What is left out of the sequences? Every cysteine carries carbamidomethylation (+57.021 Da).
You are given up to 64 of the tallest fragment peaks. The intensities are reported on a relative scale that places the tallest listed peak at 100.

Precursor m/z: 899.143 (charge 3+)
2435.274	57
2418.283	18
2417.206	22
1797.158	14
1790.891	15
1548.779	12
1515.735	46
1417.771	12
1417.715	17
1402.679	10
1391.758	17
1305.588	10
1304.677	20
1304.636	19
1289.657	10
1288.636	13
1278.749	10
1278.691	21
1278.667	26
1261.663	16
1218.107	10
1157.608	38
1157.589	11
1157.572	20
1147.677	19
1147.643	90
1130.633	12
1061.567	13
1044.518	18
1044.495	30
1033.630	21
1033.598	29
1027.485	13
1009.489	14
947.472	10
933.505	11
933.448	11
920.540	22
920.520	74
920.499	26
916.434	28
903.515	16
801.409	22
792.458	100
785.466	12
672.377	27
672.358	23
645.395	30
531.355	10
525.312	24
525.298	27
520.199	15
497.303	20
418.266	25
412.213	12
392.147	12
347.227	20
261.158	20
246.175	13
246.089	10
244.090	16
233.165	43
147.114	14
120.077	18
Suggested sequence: FIPLSGGIFEDQLMNLQFNIATVK
Certainty: firm
Calculated mass: 2694.4091 Da
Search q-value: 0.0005
Order not shown by the fragments: F1-I2, P3-G7, F9-E10, D11-Q12, T22-V23
What each peak is:
147.11 y1
233.17 a2
246.09 MN internal
261.16 b2
347.23 y3
392.15 FED internal
418.27 y4
531.36 y5
645.40 y6
672.38 b7
785.47 b8
792.46 y7
920.52 y8
947.47 y16-NH3²⁺
1033.60 y9
1061.57 b10
1130.63 y10-NH3
1147.64 y10
1261.66 y11-NH3
1278.69 y11
1304.64 b12
1391.76 y12
1417.72 b13
1548.78 b14
2417.21 y22-H2O
2418.28 y22-NH3
2435.27 y22

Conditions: Protein cleavage by trypsin. The peptides were measured on TripleTOF 5600.